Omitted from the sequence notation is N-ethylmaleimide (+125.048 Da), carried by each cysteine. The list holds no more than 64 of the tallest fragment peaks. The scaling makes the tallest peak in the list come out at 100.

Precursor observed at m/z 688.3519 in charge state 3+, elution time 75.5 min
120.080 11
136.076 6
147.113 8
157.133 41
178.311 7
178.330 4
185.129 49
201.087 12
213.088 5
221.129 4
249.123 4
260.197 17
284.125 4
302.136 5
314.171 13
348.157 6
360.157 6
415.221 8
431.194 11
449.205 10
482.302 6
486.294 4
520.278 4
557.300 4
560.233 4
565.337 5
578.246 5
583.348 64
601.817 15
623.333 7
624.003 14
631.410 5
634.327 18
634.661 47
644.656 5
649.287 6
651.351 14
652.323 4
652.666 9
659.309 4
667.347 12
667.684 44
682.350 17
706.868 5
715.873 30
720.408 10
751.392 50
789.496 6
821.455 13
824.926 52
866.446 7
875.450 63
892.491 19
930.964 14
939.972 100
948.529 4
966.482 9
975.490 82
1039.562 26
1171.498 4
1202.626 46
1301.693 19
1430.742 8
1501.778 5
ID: IAETFAEVYFATHPPEIK
Chance of being right: 0.99
Molecular formula: C98H143N21O28 | Theoretical neutral mass: 2062.0411 Da | Intensity explained: 78% | Bonds covered: 16 of 17 | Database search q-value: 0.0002 | Measured neutral mass: 2062.034 Da
Fragment annotation: imm. F 120.08, imm. Y 136.08, y1 147.11, a2 157.13, b2 185.13, AE internal 201.09, TF-CO internal 221.13, TF internal 249.12, y2 260.20, AET-H2O internal 284.13, AET internal 302.14, b3 314.17, FAE internal 348.16, b4 415.22, AETF internal 449.21, y4 486.29, y5-H2O 565.34, y5 583.35, y10^2 601.82, y11^2 651.35, parent-H2O^3 682.35, y12-H2O^2 706.87, y12^2 715.87, y6 720.41, y13^2 751.39, y7 821.46, y14^2 824.93, y15-H2O^2 866.45, y15^2 875.45, y8 892.49, y16-H2O^2 930.96, y16^2 939.97, y17-H2O^2 966.48, y17^2 975.49, y9 1039.56, y10 1202.63, y11 1301.69, y12 1430.74, y13 1501.78

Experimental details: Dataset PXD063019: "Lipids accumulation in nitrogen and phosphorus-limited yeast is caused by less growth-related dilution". Species in the dataset: Yarrowia lipolytica and Rhodotorula toruloides. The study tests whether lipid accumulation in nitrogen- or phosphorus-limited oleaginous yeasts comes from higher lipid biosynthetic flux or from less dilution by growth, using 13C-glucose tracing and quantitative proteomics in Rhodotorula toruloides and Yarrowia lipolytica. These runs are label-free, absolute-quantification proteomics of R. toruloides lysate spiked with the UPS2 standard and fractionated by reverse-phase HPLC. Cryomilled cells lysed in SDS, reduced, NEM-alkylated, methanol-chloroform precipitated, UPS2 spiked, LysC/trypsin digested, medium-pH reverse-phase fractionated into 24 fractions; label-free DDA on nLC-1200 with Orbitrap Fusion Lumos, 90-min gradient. Sample conditions: strain: IFO0880; material: cells; method: label-free data-dependent acquisition, Orbitrap Fusion Lumos. Proteins were digested with trypsin. Fragmentation = HCD.